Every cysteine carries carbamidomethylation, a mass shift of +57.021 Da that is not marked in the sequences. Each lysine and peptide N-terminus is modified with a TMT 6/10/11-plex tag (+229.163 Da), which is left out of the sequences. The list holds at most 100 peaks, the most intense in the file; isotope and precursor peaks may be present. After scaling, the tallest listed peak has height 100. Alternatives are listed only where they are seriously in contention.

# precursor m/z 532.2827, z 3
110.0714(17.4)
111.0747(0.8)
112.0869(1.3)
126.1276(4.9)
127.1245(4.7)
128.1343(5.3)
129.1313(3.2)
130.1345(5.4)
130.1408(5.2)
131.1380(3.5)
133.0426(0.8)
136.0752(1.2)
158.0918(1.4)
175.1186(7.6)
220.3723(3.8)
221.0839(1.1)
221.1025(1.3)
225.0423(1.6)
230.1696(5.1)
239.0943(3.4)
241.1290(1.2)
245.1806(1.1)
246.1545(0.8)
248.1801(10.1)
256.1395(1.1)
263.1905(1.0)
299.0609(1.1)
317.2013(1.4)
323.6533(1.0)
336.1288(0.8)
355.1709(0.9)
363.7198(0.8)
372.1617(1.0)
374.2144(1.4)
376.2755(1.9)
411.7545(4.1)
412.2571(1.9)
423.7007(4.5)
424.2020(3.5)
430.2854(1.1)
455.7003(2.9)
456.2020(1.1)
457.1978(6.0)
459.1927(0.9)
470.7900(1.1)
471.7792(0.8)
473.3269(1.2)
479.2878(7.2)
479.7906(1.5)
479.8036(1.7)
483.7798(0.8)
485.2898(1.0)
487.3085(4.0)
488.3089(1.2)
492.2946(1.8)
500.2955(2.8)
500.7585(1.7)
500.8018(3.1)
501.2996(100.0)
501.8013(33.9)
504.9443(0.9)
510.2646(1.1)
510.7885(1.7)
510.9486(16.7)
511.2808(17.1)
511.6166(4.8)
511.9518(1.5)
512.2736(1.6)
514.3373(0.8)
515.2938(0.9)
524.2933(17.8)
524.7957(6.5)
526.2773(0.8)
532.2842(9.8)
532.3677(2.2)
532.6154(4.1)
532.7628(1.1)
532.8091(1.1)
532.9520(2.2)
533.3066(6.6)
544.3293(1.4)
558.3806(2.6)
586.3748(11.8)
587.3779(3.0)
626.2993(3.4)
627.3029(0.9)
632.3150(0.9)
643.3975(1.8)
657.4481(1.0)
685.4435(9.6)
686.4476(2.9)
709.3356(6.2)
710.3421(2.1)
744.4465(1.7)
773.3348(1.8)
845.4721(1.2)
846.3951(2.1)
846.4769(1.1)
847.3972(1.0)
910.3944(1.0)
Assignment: SLGVVHM(ox)DHQAR
Posterior probability: 99%
Other candidates: none
Modifications: oxidation on M7; Chemical formula: C64[13C]4H112N21[15N]O20S; Mass error: +0.9 ppm; Intensity explained: 45%; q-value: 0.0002; Measured neutral mass: 1593.826 Da; Order not fixed by the main ion series: none
Annotated peaks:
imm. H 110.0714
imm. H 13C 111.0747
imm. R-NH3 112.0869
reporter 126.1276
reporter 127.1245
reporter 128.1343
reporter 129.1313
reporter 130.1345
reporter 130.1408
reporter 131.1380
y(1)-NH3 158.0918
y(1) 175.1186
intact tag 230.1696
y(2) 246.1545
y(4)++ 256.1395
b(1) 317.2013
y(3) 374.2144
b(6)++ 411.7545
b(6)++ 13C 412.2571
y(7)-CH4SO++ 423.7007
y(7)-CH4SO++ 13C 424.2020
b(2) 430.2854
y(7)++ 455.7003
y(7)++ 13C 456.2020
b(3) 487.3085
b(3) 13C 488.3089
p-CH4SO+++ 510.9486
p-CH4SO+++ 13C 511.2808
p-CH4SO+++ 13C2 511.6166
p-CH4SO+++ 13C3 511.9518
p-H2O+++ 526.2773
p+++ 532.2842
p+++ 13C 532.6154
p+++ 13C2 532.9520
a(4) 558.3806
b(4) 586.3748
b(4) 13C 587.3779
y(5) 626.2993
y(5) 13C 627.3029
a(5) 657.4481
b(5) 685.4435
b(5) 13C 686.4476
y(6)-CH4SO 709.3356
y(6)-CH4SO 13C 710.3421
y(6) 773.3348
y(7)-CH4SO 846.3951
y(7)-CH4SO 13C 847.3972
y(7) 910.3944

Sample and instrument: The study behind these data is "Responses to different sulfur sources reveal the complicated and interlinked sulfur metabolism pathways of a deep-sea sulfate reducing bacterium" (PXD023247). Source organism: Oceanidesulfovibrio marinus. Sample details: run type: fraction series; strain: CS1; material: cells. The digestion used trypsin. Recorded with HCD fragmentation (instrument: Q Exactive Plus).